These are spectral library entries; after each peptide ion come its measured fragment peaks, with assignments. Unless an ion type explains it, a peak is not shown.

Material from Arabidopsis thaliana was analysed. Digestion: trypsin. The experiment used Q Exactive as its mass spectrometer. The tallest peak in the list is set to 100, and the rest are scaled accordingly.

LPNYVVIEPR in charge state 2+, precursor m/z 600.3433
(84.05,14) immonium E-H2O / (86.10,100) immonium L/I / (87.06,11) immonium N /
(102.06,8) immonium E / (136.08,43) immonium Y / (158.09,5) y1-NH3 /
(175.12,32) y1 / (183.15,13) a2 / (184.11,2) internal PN-CO /
(211.14,7) b2 / (212.10,39) internal PN / (255.15,11) y2-NH3 /
(272.17,63) y2 / (325.19,6) b3 / (375.17,22) internal PNY /
(377.18,2) internal NYV / (514.30,17) y4 / (613.37,41) y5 /
(712.44,24) y6 / (875.50,20) y7 / (989.54,26) y8
How sure: 99%

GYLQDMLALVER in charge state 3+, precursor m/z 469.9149
(104.05,18) immonium M / (136.08,100) immonium Y / (157.13,15) internal LA-CO /
(158.09,3) y1-NH3 / (175.12,71) y1 / (185.13,13) internal LA /
(185.17,12) internal LV-CO / (193.10,69) a2 / (213.16,5) internal LV /
(221.09,19) b2 / (229.12,6) internal VE / (242.15,21) internal LQ /
(244.09,21) internal QD / (247.08,3) internal DM / (287.13,15) y2-NH3 /
(304.16,35) y2 / (357.18,24) internal LQD / (386.20,8) y3-NH3 /
(403.23,84) y3 / (516.31,66) y4 / (587.35,89) y5 /
(700.43,15) y6 / (831.47,3) y7 / (946.50,19) y8
How sure: 99%